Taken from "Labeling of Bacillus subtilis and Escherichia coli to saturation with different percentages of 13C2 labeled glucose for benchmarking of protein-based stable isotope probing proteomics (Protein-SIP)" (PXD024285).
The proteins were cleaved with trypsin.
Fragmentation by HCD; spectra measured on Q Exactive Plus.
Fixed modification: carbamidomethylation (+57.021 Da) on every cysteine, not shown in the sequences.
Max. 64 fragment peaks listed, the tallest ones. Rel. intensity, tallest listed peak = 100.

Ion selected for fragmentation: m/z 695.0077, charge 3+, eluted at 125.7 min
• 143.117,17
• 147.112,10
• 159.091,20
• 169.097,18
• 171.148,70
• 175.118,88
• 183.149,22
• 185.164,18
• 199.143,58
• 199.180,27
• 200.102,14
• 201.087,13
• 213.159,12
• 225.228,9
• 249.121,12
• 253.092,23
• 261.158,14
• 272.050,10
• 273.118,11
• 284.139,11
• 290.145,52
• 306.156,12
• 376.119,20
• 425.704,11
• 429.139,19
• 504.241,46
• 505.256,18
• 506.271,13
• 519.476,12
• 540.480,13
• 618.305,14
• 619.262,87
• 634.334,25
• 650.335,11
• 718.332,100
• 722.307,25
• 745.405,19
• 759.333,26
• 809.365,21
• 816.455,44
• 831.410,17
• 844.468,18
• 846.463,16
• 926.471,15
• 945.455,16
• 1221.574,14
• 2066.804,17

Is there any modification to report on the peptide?
No, none.

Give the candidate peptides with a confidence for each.
IIDEMFLFENLVDVDDR, very high

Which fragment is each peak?
175.118 (y1), 199.180 (a2), 273.118 (y2-NH3), 290.145 (y2), 504.241 (y4), 619.262 (y5), 718.332 (y6), 831.410 (y7), 945.455 (y8), 1221.574 (y10)

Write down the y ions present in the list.
y1, y2, y4, y5, y6, y7, y8 and y10.

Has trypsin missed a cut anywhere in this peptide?
Count: 0.